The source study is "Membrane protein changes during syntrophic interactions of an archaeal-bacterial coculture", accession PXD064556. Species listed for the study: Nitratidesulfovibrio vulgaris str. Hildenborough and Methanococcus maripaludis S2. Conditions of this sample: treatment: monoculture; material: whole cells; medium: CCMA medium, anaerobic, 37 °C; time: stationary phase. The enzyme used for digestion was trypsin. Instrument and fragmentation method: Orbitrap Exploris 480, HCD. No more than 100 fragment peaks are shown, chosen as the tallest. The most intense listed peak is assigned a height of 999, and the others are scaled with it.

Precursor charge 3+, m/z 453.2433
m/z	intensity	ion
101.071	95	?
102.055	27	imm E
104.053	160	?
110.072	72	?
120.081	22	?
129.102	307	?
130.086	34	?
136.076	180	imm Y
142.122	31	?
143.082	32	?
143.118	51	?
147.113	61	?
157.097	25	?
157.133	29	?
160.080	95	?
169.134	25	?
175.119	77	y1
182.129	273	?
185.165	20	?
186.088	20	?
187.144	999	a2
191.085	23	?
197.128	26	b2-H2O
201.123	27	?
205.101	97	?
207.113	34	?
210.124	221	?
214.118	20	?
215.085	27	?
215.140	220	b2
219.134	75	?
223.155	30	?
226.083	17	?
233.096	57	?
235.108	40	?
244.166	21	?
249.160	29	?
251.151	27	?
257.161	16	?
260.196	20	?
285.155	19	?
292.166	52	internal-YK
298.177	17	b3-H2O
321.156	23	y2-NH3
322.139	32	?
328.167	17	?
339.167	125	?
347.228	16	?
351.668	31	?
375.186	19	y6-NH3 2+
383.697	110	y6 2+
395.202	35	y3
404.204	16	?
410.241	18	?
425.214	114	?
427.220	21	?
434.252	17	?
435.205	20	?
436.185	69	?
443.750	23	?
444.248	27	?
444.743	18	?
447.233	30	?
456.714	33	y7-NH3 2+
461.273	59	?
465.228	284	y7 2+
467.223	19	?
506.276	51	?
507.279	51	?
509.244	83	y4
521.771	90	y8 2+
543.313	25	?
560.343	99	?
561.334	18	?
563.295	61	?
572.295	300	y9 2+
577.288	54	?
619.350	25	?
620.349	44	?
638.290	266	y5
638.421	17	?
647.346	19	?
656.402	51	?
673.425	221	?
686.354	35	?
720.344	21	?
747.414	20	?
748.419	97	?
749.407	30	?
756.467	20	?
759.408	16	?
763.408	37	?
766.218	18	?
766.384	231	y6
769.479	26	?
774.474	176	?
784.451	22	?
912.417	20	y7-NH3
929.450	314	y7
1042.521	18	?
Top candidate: TLTLYKENGYR (prob. 99%)
Elemental formula: C61H96N16O19 | Monoisotopic mass: 1356.7038 Da | Precursor error: +3.2 ppm | Share of listed intensity explained: 45% | Backbone bonds with an ion: 8 of 10 | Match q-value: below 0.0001 | From protein: tRNA (guanine(37)-N(1))-methyltransferase (MMP0323, Q6M0E8) | Location: 163-173 | Taxon: Methanococcus maripaludis